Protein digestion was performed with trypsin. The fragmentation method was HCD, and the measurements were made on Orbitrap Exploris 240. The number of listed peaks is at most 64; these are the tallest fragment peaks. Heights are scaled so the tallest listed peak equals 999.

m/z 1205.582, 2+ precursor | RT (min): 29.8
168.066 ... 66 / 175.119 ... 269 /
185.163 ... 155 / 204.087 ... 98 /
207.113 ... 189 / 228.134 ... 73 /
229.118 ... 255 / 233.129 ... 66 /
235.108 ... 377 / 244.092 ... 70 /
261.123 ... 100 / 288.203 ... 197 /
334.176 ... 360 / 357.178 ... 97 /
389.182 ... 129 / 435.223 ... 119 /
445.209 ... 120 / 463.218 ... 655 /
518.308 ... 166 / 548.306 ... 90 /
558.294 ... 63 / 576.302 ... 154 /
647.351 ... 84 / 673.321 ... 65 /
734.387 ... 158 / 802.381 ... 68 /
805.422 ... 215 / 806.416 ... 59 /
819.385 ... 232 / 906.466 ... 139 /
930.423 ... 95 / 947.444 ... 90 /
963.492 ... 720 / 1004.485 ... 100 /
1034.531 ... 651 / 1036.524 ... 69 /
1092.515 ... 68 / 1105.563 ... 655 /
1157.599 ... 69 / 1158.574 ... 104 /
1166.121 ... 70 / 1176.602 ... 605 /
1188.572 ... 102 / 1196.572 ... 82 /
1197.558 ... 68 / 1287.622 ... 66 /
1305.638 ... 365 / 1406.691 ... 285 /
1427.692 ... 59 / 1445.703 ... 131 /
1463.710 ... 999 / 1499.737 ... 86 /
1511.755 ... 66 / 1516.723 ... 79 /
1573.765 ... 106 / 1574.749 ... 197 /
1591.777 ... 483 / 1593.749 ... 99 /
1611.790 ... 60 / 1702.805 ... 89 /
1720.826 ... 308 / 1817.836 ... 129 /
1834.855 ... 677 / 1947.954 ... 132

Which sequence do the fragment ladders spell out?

The uncharged mass of the precursor at m/z 1205.582 (2+) is 2409.149 Da.

y series, C-terminal residue first, counted from water plus a proton (19.018):
y1 175.119: +156.101 = R
y2 288.203: +113.084 = L/I
y4 518.308: +230.105 = possibly E + T, or M + V (order not shown)
y5 647.351: +129.043 = E
y6 734.387: +87.036 = S
y7 805.422: +71.035 = A
y8 906.466: +101.044 = T
y9 963.492: +57.026 = G
y10 1034.531: +71.039 = A
y11 1105.563: +71.032 = A
y12 1176.602: +71.039 = A
y13 1305.638: +129.036 = E
y14 1406.691: +101.053 = T
y15 1463.710: +57.019 = G
y16 1591.777: +128.067 = Q
y17 1720.826: +129.049 = E
y18 1834.855: +114.029 = N
y19 1947.954: +113.099 = L/I
From the last y ion to the whole peptide (MH+): 462.20 = a gap that this step does not resolve

b ladder (N-terminus first), start = proton (1.007):
b2 235.108: +234.101 = possibly A + Y, or F + S, or H + P (order not shown)
b3 334.176: +99.068 = V
b4 463.218: +129.042 = E
b5 576.302: +113.084 = L/I
b7 819.385: +243.083 = possibly D + Q, or E + N, or G + W (order not shown)
b8 947.444: +128.059 = Q

Together the steps give [234.101 Da]VELNEQGTEAAAGTASE[230.105 Da]LR, with each open stretch written as its mass. L is written for L/I.

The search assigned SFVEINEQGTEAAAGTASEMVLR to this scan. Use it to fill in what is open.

The gap of 234.101 is SF, calculated 234.100.
The gap of 230.105 is MV, calculated 230.109.
Peptide mass: 2409.148 Da (calculated).

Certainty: firm
Fragment matches:
y1: 175.119
a2: 207.113
IN internal: 228.134
VE internal: 229.118
b2: 235.108
NE internal: 244.092
y2: 288.203
b3: 334.176
EIN internal: 357.178
a4: 435.223
b4-H2O: 445.209
b4: 463.218
y4: 518.308
a5: 548.306
b5-H2O: 558.294
b5: 576.302
y5: 647.351
b6-NH3: 673.321
y6: 734.387
y7: 805.422
b7: 819.385
y8: 906.466
b8-NH3: 930.423
b8: 947.444
y9: 963.492
y10: 1034.531
y11: 1105.563
y12: 1176.602
p-H2O++: 1196.572
y13-H2O: 1287.622
y13: 1305.638
y14: 1406.691
y15-H2O: 1445.703
y15: 1463.710
y16-H2O: 1573.765
y16-NH3: 1574.749
y16: 1591.777
y17-H2O: 1702.805
y17: 1720.826
y18-NH3: 1817.836
y18: 1834.855
y19: 1947.954